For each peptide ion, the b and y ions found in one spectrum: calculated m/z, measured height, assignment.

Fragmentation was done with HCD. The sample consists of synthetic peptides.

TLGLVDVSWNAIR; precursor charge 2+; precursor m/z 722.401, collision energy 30
175.119|102 "y1";
215.139|265 "b2";
272.160|574 "b3";
288.203|35 "y2";
359.240|34 "y3";
385.245|131 "b4";
473.283|75 "y4";
484.313|30 "b5";
599.340|40 "b6";
659.362|160 "y5";
746.394|495 "y6";
845.463|360 "y7";
960.490|999 "y8";
1059.558|773 "y9";
1172.642|80 "y10";
1229.664|537 "y11"

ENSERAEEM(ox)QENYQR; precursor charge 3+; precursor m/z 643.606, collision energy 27
175.119|182 "y1";
233.624|9 "y3^2";
244.093|104 "b2";
303.178|182 "y2";
331.125|11 "b3";
419.196|77 "y6^2";
466.241|278 "y3";
473.199|47 "b8^2";
492.714|171 "y7^2";
546.717|89 "b9^2";
557.235|43 "y8^2";
580.284|890 "y4";
610.746|54 "b10^2";
616.269|614 "b5";
657.275|65 "y10^2";
675.267|48 "b11^2";
709.326|710 "y5";
732.289|14 "b12^2";
735.326|104 "y11^2";
799.847|165 "y12^2";
813.820|13 "b13^2";
816.348|132 "b7";
837.385|595 "y6";
843.363|999 "y13^2";
900.384|215 "y14^2";
945.391|156 "b8";
984.420|88 "y7";
1092.426|118 "b9";
1113.463|40 "y8"

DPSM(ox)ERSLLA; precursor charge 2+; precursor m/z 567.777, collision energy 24
203.139|266 "y2";
213.087|53 "b2";
300.119|40 "b3";
316.223|9 "y3";
410.169|27 "b7^2";
447.154|27 "b4";
461.737|43 "y8^2";
466.711|380 "b8^2";
510.263|167 "y9^2";
523.253|999 "b9^2";
559.356|32 "y5";
576.197|19 "b5";
688.399|66 "y6";
732.298|23 "b6";
819.330|37 "b7";
835.434|56 "y7";
922.466|96 "y8";
932.414|413 "b8";
1045.498|22 "b9"

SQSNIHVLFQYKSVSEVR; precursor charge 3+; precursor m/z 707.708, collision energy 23
175.119|79 "y1";
216.098|298 "b2";
274.187|424 "y2";
530.257|61 "b5";
621.828|147 "y10^2";
676.362|357 "y6";
678.370|208 "y11^2";
723.380|77 "b12^2";
727.904|145 "y12^2";
766.384|115 "b7";
766.896|67 "b13^2";
796.433|672 "y13^2";
852.975|68 "y14^2";
879.468|65 "b8";
909.997|232 "y15^2";
924.468|531 "b16^2";
953.513|999 "y16^2";
1154.595|91 "b10";
1317.659|52 "b11"

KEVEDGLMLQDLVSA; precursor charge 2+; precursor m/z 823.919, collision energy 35
177.087|545 "y2";
258.145|120 "b2";
276.155|90 "y3";
357.213|95 "b3";
386.198|34 "b7^2";
451.718|58 "b8^2";
486.256|171 "b4";
508.260|122 "b9^2";
572.289|61 "b10^2";
601.283|246 "b5";
629.803|220 "b11^2";
632.325|25 "y6";
658.304|89 "b6";
686.345|18 "b12^2";
771.388|550 "b7";
902.429|999 "b8";
1015.513|458 "b9";
1143.571|100 "b10";
1258.598|561 "b11";
1371.682|126 "b12"

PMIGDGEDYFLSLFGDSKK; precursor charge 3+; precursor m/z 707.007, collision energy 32
147.113|144 "y1";
229.101|509 "b2";
275.208|137 "y2";
342.185|113 "b3";
362.240|244 "y3";
441.240|104 "y8^2";
497.782|111 "y9^2";
514.233|143 "b5";
534.288|390 "y5";
571.316|74 "y10^2";
681.357|675 "y6";
794.441|361 "y7";
815.324|635 "b8";
881.473|999 "y8";
889.418|237 "y16^2";
945.960|207 "y17^2";
978.387|404 "b9";
994.557|442 "y9";
1125.456|168 "b10";
1141.625|191 "y10";
1304.688|117 "y11"

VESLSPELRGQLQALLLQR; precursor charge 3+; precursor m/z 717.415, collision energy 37
175.119|267 "y1";
229.118|579 "b2";
303.178|62 "y2";
316.150|272 "b3";
416.262|107 "y3";
429.234|10 "b4";
516.266|11 "b5";
529.346|122 "y4";
642.430|102 "y5";
648.399|47 "y11^2";
704.941|464 "y12^2";
713.467|178 "y6";
769.462|58 "y13^2";
817.989|999 "y14^2";
841.525|100 "y7";
861.505|770 "y15^2";
918.047|209 "y16^2";
954.609|71 "y8";
961.563|909 "y17^2";
1011.547|11 "b9";
1026.084|165 "y18^2";
1082.668|30 "y9";
1139.690|183 "y10";
1196.627|12 "b11"

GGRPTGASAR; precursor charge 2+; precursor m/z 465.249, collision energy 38
115.050|60 "b2";
175.119|598 "y1";
271.151|584 "b3";
330.177|275 "y7^2";
461.247|229 "y5";
562.294|150 "y6";
597.310|112 "b7";
659.347|999 "y7";
684.342|168 "b8";
755.379|192 "b9"

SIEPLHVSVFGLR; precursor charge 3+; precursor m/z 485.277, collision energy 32
175.119|117 "y1";
201.123|357 "b2";
246.650|19 "y4^2";
288.203|9 "y2";
330.166|25 "b3";
345.224|124 "y3";
457.764|691 "y8^2";
492.293|202 "y4";
514.306|107 "y9^2";
562.832|292 "y10^2";
591.361|127 "y5";
627.354|133 "y11^2";
678.393|999 "y6";
777.462|727 "y7";
863.462|9 "b8";
914.521|292 "y8";
1027.605|95 "y9";
1124.657|14 "y10"

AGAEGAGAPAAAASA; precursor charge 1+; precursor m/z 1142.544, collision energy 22
514.226|18 "b7";
558.288|999 "y7";
585.263|235 "b8";
629.325|75 "y8";
682.315|27 "b9";
686.347|115 "y9";
753.353|116 "b10";
757.384|38 "y10";
814.405|91 "y11";
824.390|270 "b11";
895.427|356 "b12";
943.448|41 "y12";
1053.496|275 "b14"

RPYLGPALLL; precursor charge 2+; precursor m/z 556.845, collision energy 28
132.102|78 "y1";
245.186|200 "y2";
254.161|11 "b2";
342.695|45 "b6^2";
358.270|7 "y3";
378.214|137 "b7^2";
434.756|232 "b8^2";
491.298|69 "b9^2";
526.360|5 "y5";
530.309|19 "b4";
583.381|6 "y6";
587.330|39 "b5";
755.420|402 "b7";
868.504|999 "b8";
981.588|158 "b9"